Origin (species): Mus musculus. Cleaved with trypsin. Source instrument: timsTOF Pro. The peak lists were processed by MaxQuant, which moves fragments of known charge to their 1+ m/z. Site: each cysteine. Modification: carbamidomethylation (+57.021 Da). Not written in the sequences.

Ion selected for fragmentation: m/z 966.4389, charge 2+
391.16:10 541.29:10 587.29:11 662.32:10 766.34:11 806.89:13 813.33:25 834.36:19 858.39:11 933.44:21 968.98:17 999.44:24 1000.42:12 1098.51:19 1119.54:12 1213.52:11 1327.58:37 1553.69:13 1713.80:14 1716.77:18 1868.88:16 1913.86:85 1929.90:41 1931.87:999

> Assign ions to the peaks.
y5: 813.33
y7: 999.44
y8: 1098.51
y9: 1213.52
y11: 1327.58
y13 2+: 806.89
y14: 1713.80
b4: 391.16
b6: 662.32
b8: 834.36
b9: 933.44
b11: 1119.54
b5-H2O: 587.29
precursor: 1931.87

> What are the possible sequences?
{"AM(+15.99)TAK(+86.04)GGDVSVCEWYR": "strong"}